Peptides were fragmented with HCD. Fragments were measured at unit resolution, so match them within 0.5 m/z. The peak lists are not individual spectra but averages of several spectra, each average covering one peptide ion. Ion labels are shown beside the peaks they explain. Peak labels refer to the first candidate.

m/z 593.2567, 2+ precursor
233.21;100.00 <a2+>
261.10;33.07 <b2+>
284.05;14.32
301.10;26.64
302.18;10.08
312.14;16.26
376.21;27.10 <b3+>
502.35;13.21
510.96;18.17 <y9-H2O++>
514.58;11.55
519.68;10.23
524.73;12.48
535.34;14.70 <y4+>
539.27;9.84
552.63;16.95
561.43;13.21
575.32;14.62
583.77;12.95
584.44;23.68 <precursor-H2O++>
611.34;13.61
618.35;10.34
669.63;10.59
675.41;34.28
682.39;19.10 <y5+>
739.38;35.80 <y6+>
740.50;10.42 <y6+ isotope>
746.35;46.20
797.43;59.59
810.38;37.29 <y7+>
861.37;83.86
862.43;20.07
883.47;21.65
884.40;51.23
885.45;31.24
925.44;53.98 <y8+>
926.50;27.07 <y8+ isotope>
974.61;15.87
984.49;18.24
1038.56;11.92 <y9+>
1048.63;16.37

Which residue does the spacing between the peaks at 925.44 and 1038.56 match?
Subtraction gives 113.12, which matches the residue mass of leucine or isoleucine (L/I) (113.08).

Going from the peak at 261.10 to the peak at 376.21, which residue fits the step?
They sit 115.11 apart, and that matches aspartate (D) (residue mass 115.03).

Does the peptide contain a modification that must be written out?
Yes. To report: oxidation on M1, oxidation on M6 and oxidation on M9.

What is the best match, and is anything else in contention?
M(+15.99)LDAGM(+15.99)NVM(+15.99)R 99%

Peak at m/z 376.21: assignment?
The peak at m/z 376.21 is the ion b3+, which here means the first 3 residues (MLD), charge 1+.

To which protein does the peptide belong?
Pyruvate kinase I (pykF, P0AD61), residues 23 to 32.

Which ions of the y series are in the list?
y4, y5, y6, y7, y8 and y9.